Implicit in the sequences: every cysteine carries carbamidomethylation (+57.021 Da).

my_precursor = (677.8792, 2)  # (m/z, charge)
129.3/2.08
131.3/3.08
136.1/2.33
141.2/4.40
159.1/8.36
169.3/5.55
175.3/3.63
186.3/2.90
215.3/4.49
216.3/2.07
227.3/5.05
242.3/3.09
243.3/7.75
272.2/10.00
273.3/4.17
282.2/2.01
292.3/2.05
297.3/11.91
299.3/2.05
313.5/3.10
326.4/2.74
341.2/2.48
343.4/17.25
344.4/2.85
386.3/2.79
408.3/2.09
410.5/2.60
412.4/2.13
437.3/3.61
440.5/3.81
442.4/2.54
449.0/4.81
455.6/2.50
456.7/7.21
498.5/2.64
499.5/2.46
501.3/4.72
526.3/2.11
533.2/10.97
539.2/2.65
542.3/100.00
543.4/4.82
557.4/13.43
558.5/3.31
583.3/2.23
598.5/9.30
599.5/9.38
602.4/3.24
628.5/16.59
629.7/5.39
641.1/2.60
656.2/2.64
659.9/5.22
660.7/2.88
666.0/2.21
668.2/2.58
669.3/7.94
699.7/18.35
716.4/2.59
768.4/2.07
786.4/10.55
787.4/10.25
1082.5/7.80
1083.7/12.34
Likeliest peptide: SALPAQSAATLPAR via the M+1 peak, probability 90% or LTGRGGGGTVVGAPR, probability 5%
More than one sequence is compatible with the scan.
Monoisotopic mass: 1352.7412 Da
Intensity explained: 52%
Observed mass: 1353.744 Da (M+1 peak)
Order not shown by the fragments: S1-A2, P4-A5, T10-L11, P12-A13
Explained peaks (best match):
131.3	a2
141.2	b2-H2O
159.1	b2
175.3	y1
272.2	b3
343.4	y3
412.4	a5
440.5	b5
542.3	y11++
557.4	y5
558.5	y5 iso1
598.5	y12++
628.5	y6
699.7	y7
786.4	y8

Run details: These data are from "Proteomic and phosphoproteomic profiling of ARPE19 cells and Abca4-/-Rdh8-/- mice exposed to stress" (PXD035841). The study's record names Homo sapiens and Mus musculus. Experimental condition: genotype: Abca4-/-Rdh8-/- double knockout; material: retina. Protease: trypsin. Instrument: Orbitrap Fusion Lumos (fragmentation by HCD). MS2 resolution: low (0.5 m/z tolerance).